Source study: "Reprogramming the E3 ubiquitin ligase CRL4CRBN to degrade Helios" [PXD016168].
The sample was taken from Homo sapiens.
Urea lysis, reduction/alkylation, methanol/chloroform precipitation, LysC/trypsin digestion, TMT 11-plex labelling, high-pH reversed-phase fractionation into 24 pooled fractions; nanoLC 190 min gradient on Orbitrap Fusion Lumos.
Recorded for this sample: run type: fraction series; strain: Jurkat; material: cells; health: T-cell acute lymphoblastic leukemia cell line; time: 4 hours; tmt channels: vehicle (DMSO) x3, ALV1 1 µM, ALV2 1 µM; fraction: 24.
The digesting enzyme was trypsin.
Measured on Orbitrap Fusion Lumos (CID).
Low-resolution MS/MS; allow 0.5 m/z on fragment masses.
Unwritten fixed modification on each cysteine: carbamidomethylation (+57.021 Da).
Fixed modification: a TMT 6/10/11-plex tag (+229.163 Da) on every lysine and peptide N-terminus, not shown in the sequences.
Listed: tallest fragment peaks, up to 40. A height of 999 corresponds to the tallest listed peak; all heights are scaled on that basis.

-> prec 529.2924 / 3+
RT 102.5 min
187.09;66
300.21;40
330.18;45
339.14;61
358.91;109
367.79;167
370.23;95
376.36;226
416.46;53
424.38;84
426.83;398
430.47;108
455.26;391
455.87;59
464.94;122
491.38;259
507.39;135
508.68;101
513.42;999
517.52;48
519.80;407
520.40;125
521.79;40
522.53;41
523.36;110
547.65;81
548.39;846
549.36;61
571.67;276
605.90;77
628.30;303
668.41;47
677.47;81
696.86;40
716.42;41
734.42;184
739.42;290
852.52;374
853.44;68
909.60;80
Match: AGFYALGEGDK (high)
Modifications: only the fixed ones | Formula: C67[13C]8H114N14[15N]2O21 | Bonds covered: 7 of 10 | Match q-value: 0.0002 | Precursor neutral mass: 1584.855 Da
Explained peaks:
548.39	y3
519.80	b8^2
426.83	b6^2
455.26	b7^2
852.52	b6
739.42	b5
491.38	y2
376.36	y1
734.42	y5
367.79	y5^2
523.36	precursor-H2O^3
358.91	y5-H2O^2
370.23	b5^2
424.38	y6^2
677.47	y4
909.60	b7
853.44	b6 iso1
549.36	y3 iso1
668.41	b4
716.42	y5-H2O